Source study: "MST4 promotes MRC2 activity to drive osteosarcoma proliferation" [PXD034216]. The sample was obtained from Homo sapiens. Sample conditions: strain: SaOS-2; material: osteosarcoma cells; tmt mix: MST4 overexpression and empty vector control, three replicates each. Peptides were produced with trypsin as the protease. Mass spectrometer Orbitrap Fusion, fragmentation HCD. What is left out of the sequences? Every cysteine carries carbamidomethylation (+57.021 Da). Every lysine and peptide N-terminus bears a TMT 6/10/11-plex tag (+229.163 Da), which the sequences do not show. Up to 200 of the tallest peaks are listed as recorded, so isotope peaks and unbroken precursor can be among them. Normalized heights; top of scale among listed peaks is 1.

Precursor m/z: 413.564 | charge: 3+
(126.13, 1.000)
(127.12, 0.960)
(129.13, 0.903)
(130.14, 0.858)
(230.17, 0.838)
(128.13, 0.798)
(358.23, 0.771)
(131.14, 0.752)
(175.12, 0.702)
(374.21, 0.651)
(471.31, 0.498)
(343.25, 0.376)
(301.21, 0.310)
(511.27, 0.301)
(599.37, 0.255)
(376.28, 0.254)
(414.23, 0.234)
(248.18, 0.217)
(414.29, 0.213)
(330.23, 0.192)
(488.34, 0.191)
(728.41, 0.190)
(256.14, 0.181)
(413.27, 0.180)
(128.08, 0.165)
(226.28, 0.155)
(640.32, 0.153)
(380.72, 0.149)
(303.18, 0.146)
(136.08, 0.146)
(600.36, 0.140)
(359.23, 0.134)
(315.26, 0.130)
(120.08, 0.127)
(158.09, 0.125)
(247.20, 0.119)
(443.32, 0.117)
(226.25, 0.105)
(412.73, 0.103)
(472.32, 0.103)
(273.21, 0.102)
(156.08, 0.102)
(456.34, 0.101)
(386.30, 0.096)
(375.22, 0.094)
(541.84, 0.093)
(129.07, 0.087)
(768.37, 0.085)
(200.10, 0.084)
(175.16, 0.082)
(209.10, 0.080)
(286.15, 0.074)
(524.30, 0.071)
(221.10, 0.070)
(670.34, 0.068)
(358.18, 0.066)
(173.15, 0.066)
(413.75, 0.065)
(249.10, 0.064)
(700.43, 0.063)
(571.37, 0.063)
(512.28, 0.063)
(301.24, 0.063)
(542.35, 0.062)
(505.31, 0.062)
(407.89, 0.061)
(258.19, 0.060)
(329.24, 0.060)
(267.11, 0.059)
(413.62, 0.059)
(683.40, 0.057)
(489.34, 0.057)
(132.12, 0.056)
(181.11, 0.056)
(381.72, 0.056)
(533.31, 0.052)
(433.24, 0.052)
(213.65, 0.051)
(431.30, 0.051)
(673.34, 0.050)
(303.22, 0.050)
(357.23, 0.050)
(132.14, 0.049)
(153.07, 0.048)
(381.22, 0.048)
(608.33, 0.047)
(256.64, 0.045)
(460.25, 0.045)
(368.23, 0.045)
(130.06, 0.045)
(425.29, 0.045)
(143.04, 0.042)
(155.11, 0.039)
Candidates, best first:
#1 QLQEHAQR [firm]
Formula: C49[13C]4H88N17[15N]O16 | Calculated monoisotopic mass: 1237.6730 Da | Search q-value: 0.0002 | Protein match: Zinc finger and BTB domain-containing protein 1 (ZBTB1, Q9Y2K1) | Organism: Homo sapiens
Ion assignments: reporter ion (126.13), reporter ion (127.12), reporter ion (128.13), reporter ion (129.13), reporter ion (130.14), reporter ion (131.14), reporter ion isotope (132.14), y1-NH3 (158.09), y1 (175.12), int HA-CO (181.11), int AQ (200.10), int HA (209.10), cleaved tag (230.17), int EH-H2O (249.10), y4++ (256.14), y4++ isotope (256.64), int EH (267.11), y2-NH3 (286.15), y2 (303.18), a1 (330.23), b1 (358.23), b1 isotope (359.23), y3 (374.21), y3 isotope (375.22), parent-NH3+++ (407.89), b5++ (433.24), a2 (443.32), b2 (471.31), b2 isotope (472.32), y4 (511.27), y4 isotope (512.28), a3 (571.37), b3 (599.37), y5 (640.32), b4 (728.41), y6 (768.37)